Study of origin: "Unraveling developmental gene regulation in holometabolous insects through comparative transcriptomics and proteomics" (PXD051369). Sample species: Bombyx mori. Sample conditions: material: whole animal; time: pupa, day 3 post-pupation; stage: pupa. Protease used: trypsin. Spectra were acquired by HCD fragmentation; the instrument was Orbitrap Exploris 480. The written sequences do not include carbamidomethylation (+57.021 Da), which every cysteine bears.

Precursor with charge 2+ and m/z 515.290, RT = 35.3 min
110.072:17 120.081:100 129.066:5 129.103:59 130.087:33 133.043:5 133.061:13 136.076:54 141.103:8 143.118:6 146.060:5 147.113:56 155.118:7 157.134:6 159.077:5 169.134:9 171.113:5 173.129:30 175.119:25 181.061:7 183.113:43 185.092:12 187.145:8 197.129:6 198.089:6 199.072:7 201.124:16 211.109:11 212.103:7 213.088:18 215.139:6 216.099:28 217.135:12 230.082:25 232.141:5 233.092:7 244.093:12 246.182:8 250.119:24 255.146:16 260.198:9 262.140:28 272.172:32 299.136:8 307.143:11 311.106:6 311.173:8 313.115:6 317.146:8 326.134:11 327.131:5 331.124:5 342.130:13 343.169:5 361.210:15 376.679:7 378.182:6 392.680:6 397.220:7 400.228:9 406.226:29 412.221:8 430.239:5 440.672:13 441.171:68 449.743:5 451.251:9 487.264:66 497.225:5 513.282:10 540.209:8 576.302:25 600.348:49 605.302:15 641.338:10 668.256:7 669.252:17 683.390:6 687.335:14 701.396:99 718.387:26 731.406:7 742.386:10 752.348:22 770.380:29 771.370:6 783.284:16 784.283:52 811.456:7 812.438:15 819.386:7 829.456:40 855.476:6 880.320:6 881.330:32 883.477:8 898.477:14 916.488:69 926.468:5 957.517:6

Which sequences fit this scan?
ISQTLSQPR [0.99]

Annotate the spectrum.
a2+ = 173.129, y1+ = 175.119, b2-H2O+ = 183.113, b2+ = 201.124, y2-NH3+ = 255.146, y2+ = 272.172, int SQT-H2O = 299.136, b3-H2O+ = 311.173, int SQT = 317.146, y3+ = 400.228, y7-H2O++ = 406.226, b4-H2O+ = 412.221, y8-H2O++ = 449.743, y4+ = 487.264, y5+ = 600.348, y6-H2O+ = 683.390, y6+ = 701.396, y7+ = 829.456, y8-H2O+ = 898.477, y8+ = 916.488

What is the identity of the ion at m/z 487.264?
The peak at m/z 487.264 is the ion y4+, which here means the last 4 residues (SQPR), charge 1+.